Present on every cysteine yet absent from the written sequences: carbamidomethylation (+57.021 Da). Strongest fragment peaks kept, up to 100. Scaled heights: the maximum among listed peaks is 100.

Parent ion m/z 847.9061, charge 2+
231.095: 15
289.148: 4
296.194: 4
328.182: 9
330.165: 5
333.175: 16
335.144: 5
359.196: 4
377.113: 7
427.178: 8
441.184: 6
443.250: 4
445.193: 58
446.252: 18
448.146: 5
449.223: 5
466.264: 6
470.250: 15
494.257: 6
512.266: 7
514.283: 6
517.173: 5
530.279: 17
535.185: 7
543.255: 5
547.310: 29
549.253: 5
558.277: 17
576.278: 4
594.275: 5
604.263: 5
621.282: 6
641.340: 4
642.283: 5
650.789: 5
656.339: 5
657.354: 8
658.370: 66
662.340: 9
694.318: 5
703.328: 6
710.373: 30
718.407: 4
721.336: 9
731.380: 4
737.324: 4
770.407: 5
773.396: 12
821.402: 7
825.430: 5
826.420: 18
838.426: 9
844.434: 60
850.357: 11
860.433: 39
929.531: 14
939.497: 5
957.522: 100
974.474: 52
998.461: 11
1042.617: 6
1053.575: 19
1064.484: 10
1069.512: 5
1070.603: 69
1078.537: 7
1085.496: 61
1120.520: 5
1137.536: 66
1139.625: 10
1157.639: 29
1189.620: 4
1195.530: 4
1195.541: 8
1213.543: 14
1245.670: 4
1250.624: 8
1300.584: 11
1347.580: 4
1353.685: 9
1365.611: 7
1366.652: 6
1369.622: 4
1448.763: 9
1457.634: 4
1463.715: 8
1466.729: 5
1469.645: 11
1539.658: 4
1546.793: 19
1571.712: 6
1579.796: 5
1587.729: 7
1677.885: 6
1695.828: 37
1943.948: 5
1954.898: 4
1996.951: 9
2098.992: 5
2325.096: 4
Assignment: TEVDIYNSDPLICR (very strong)
PTMs: only the fixed ones; Calculated mass: 1693.7981 Da; Backbone bonds with an ion: 8 of 13; Source protein: Monoglyceride lipase (MGLL, Q99685); Neutral mass: 1693.798 Da; Residues whose order the peaks leave open: T1-E2, P10-R14
Peaks accounted for:
- y5, 658.370
- y6, 773.396
- y7, 860.433
- y8, 974.474
- y9, 1137.536
- y10, 1250.624
- b2, 231.095
- b3, 330.165
- b4, 445.193
- b5, 558.277
- b6, 721.336
- y5-NH3, 641.340
- y9-NH3, 1120.520
- b4-H2O, 427.178
- b6-H2O, 703.328
- a5, 530.279

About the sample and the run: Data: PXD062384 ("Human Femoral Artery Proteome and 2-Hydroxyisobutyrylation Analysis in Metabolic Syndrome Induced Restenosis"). Sample organism: Homo sapiens. Protease: trypsin. These spectra were measured on timsTOF Pro. Note that fragments of known charge are reported as if singly charged.